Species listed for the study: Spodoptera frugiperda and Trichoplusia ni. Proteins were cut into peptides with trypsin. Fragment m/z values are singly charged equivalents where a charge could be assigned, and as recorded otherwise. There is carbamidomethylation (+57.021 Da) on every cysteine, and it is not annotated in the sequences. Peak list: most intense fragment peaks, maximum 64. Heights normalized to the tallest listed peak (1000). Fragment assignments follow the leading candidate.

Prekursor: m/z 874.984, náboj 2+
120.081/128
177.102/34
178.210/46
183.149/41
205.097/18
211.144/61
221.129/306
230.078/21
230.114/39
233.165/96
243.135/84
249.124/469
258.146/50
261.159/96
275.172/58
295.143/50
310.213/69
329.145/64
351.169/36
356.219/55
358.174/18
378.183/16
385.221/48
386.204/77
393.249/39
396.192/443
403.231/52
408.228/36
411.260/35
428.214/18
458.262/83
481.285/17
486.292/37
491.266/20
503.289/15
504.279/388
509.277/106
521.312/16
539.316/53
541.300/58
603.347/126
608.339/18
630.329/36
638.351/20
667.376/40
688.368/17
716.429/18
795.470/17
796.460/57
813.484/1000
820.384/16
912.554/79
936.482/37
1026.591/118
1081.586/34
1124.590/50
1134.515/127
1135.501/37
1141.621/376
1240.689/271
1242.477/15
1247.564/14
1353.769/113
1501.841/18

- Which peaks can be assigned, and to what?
  813.48 = y7; 249.12 = b2; 396.19 = b3; 504.28 = y4; 1141.62 = y10; 221.13 = a2; 1240.69 = y11; 120.08 = immonium F; 603.35 = y5; 1026.59 = y9; 1353.77 = y12; 509.28 = b4; 233.17 = internal FL-CO; 261.16 = internal FL; 912.55 = y8; 386.20 = y3-NH3; 310.21 = internal VPL; 329.15 = internal VN[Deamidated]N; 211.14 = internal PL; 275.17 = y2; 796.46 = y7-NH3; 539.32 = internal PLVTQ; 403.23 = y3; 1124.59 = y10-NH3; 258.15 = y2-NH3; 295.14 = internal FF; 385.22 = y3-H2O; 183.15 = internal PL-CO; 667.38 = internal PLVTQQ; 230.11 = internal TQ; 936.48 = b8; 408.23 = internal FFL; 411.26 = internal PLVT; 230.08 = internal N[Deamidated]N; 491.27 = b4-H2O; 716.43 = y6; 428.21 = internal VN[Deamidated]NV; 358.17 = internal TQQ; 608.34 = b5; 795.47 = y7-H2O; 378.18 = b3-H2O; 820.38 = b7-NH3

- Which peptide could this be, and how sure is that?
  * TFFLVN[Deamidated]NVPLVTQQK (high)

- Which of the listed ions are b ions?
  b2, b3, b4, b5 and b8.

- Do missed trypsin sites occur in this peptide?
  No missed cleavages.

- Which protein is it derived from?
  Endoribonuclease Dicer-like (LOC113506323, A0A7E5WVW5, Trichoplusia ni), residues 67 to 81.

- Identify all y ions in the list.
  y2, y3, y4, y5, y6, y7, y8, y9, y10, y11 and y12.